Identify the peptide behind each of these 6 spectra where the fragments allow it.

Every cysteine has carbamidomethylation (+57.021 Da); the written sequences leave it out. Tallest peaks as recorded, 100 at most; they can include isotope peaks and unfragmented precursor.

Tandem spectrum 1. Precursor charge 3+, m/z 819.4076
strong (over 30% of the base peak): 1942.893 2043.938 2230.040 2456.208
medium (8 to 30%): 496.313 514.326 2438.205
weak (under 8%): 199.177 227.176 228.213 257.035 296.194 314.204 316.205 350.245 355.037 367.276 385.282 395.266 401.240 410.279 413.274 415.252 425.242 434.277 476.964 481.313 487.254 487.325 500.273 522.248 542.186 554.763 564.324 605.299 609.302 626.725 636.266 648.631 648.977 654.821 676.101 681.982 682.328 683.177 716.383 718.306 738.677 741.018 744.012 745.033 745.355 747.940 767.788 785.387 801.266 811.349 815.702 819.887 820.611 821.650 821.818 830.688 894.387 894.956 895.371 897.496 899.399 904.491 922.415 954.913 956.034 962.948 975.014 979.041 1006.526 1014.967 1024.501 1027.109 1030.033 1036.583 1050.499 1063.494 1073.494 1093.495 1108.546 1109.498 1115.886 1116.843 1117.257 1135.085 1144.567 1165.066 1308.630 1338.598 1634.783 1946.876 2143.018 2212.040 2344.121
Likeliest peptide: LLSVTPTSEGYSIK(hib)CEYSAHK
Chance of being right: 40%
Precursor neutral mass: 2455.201 Da
Labelled peaks:
2456.208  prec
2230.040  y19
1942.893  y16
2043.938  y17
496.313  b5-H2O
514.326  b5
2143.018  y18
395.266  b4-H2O
894.387  y7
413.274  b4
227.176  b2
296.194  b3-H2O
1063.494  y18-NH3²⁺
2212.040  y19-H2O
401.240  int LSVT
385.282  a4
654.821  y10²⁺
605.299  y5
554.763  y8²⁺
199.177  a2
962.948  y16-H2O²⁺
314.204  b3
1308.630  y10

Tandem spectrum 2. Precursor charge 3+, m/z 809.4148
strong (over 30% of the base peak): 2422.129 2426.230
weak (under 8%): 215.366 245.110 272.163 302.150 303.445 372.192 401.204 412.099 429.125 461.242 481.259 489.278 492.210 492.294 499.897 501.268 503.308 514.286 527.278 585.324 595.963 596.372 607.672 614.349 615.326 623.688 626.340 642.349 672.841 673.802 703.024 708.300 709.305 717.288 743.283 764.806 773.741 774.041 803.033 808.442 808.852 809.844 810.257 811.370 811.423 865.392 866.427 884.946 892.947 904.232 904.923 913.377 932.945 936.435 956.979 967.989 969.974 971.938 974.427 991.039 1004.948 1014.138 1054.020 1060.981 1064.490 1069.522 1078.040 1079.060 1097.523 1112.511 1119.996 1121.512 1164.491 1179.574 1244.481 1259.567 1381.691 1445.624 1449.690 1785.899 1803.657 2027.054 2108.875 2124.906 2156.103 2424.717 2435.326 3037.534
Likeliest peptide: GK(hib)ELQPGSHVQSDKEIDAFVR
Chance of being right: 40%
Precursor neutral mass: 2425.223 Da
Labelled peaks:
2426.230  prec
892.947  y16²⁺
1078.040  y19²⁺
642.349  b5
272.163  b2
514.286  b4
866.427  b8-NH3
956.979  y17²⁺
1069.522  y19-NH3²⁺
401.204  b3
492.294  y4
489.278  y8²⁺
614.349  a5
1449.690  b13

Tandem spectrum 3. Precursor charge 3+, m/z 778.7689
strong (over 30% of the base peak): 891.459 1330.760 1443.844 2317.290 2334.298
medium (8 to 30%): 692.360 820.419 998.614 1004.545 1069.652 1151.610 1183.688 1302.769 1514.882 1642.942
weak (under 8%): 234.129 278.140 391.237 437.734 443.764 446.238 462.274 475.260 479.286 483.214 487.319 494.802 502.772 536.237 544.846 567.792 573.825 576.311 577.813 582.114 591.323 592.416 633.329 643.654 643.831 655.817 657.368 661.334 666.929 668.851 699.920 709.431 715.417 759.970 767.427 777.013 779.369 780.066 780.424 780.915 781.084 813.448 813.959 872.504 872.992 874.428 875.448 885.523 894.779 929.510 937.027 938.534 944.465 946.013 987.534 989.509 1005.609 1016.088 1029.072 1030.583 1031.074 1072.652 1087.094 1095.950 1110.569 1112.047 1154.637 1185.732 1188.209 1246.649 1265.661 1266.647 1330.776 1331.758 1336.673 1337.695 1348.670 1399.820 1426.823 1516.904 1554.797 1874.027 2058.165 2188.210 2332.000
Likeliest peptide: GLHHK(hib)ILLANFLAQTEALMK
Chance of being right: 80%
Precursor neutral mass: 2333.285 Da
Labelled peaks:
2334.298  prec
1330.760  b11
1443.844  b12
891.459  y8
1183.688  b10
820.419  y7
1514.882  b13
1642.942  b14
1004.545  y9
692.360  y6
1069.652  b9
1302.769  a11
998.614  b8
1151.610  y10
1426.823  b12-NH3
1029.072  b18²⁺
591.323  y5
885.523  b7
391.237  y3
937.027  b16²⁺
872.504  b15²⁺
462.274  y4
1265.661  y11
2188.210  b19
657.368  b11-NH3²⁺
502.772  y9²⁺
813.448  b14-NH3²⁺
633.329  y11²⁺
668.851  y12²⁺
987.534  y9-NH3
576.311  y10²⁺
1331.758  b11 isotope
446.238  y8²⁺
874.428  y8-NH3
1336.673  y12
567.792  y10-NH3²⁺

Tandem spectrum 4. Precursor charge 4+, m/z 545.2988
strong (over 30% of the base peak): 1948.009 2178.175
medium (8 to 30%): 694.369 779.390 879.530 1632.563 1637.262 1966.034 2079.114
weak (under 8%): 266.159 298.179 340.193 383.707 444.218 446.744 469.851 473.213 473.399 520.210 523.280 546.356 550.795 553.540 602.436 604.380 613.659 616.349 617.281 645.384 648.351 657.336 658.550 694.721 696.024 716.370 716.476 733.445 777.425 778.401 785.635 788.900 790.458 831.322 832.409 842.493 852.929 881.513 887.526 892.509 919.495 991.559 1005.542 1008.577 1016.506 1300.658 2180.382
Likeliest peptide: VLQCHKPVHAEYLEK(hib)LK
Chance of being right: 20%
Runners-up: VLQCHKPVHAEYLEKLK(hib) (15%)
The peaks do not settle the modification site.
Precursor neutral mass: 2177.166 Da
Labelled peaks (best match):
2178.175  prec
1948.009  y15-H2O
2079.114  y16
1966.034  y15
779.390  b13-H2O²⁺
879.530  y6
919.495  y14²⁺
383.707  b6²⁺
991.559  y7-NH3
1008.577  y7
852.929  b14²⁺

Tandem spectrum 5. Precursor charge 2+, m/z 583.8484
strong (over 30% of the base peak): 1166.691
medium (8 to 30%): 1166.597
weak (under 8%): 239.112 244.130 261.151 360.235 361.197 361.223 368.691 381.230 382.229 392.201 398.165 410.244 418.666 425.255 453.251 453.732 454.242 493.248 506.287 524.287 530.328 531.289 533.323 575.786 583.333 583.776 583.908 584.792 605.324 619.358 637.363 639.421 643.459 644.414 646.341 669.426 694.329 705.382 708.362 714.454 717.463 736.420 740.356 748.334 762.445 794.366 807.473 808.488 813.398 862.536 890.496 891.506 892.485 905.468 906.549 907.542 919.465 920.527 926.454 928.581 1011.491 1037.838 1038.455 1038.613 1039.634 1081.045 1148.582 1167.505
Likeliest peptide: THK(hib)AIAVVNK
Chance of being right: 40%
Precursor neutral mass: 1165.682 Da
Labelled peaks:
1166.691  prec
928.581  y8
714.454  y7
807.473  b7
637.363  b5
533.323  y9²⁺
239.112  b2
530.328  y5
453.251  b3
261.151  y2
906.549  b8
524.287  b4
619.358  b5-H2O
244.130  y2-NH3
425.255  a3

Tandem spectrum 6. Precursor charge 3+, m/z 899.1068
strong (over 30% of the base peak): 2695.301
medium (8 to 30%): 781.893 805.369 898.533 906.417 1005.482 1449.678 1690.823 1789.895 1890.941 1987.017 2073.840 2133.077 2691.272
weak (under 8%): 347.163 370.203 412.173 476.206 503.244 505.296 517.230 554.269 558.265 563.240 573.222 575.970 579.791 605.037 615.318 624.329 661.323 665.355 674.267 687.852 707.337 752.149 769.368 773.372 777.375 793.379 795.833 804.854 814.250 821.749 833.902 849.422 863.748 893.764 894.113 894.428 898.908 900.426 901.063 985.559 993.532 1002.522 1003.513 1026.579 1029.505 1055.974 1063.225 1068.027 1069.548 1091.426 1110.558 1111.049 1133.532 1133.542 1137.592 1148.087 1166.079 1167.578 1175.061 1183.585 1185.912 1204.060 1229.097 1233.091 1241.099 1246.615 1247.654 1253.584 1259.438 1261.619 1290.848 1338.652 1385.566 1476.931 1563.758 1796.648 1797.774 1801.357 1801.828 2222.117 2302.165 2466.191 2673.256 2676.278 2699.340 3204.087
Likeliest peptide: TLDREEK(hib)AEYQLQVTLESEDGR
Chance of being right: 85%
Modifications: hydroxyisobutyrylation on K7 | Matched intensity: 60% | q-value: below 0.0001 | Protein: Cadherin-16 (Cdh16, O88338) | Precursor neutral mass: 2694.299 Da | Stretches of unproven order: T1-L2, R4-E5, E6-A8, D20-R22
Labelled peaks:
2695.301  prec
1789.895  b14
1005.482  y9
1890.941  b15
906.417  y8
1987.017  b16-NH3
2133.077  b17
805.369  y7
781.893  b12²⁺
1449.678  b11
1690.823  b13
563.240  y5
1133.542  y10
1029.505  b8
1175.061  b19²⁺
661.323  b10²⁺
769.368  y13²⁺
476.206  y4
1110.558  b18²⁺
558.265  y10-H2O²⁺
1002.522  b16²⁺
503.244  y9²⁺
1246.615  y11
1241.099  y20²⁺
833.902  y14²⁺
687.852  y12²⁺
674.267  y6-H2O
579.791  b9²⁺
615.318  b5
773.372  b12-NH3²⁺
347.163  y3
1183.585  y19²⁺
1166.079  b19-H2O²⁺

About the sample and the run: The sample is from Mus musculus. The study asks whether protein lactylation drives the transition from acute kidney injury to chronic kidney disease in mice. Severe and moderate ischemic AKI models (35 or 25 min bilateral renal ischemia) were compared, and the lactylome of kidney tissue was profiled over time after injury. Proteins were proteolysed with trypsin. Instrument for these spectra: timsTOF Pro. Peaks come from MaxQuant's processed lists, in which most multiply charged fragments are given as 1+.